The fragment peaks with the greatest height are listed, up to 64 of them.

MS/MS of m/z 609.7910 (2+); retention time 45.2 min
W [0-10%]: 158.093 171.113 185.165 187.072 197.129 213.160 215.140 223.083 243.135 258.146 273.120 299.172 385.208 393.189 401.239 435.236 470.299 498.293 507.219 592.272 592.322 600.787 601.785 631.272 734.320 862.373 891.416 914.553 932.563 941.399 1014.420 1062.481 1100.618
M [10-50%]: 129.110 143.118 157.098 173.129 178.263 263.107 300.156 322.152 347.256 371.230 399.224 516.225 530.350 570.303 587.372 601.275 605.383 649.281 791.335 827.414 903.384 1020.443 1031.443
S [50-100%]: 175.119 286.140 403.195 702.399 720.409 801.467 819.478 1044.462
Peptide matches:
  GIQDRPMMDR (99%)
Mods: none
Calculated mass: 1217.5645 Da
Precursor error: +2.4 ppm
Explained intensity: 29%
Cleavages seen: 5 of 9
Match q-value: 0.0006
Precursor neutral mass: 1217.567 Da
Stretches of unproven order: G1-I2, P6-D9
Fragment annotation:
- y1 +R, 175.119
- y5, 649.281
- y6++ +R, 403.195
- b2 +GI, 171.113
- b3 +Q, 299.172
- b5 +DR, 570.303
- b9, 1044.462
- y1-NH3, 158.093
- y2-NH3, 273.120
- y5-H2O, 631.272
- y7-NH3, 903.384
- y8-NH3, 1031.443
- y8-NH3++, 516.225
- a2, 143.118
- p-H2O++, 600.787
- p-NH3++, 601.275

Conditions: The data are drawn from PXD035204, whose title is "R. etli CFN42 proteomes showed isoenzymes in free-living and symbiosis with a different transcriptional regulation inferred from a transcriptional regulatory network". This one is from Rhizobium etli CFN 42. Conditions of this sample: strain: CFN42; material: free-living cells; setting: free-living culture; time: 6 h growth; medium: minimal medium with ammonium chloride and succinate. Peptides were generated by digestion with trypsin. Spectra were acquired by HCD fragmentation; the instrument was LTQ.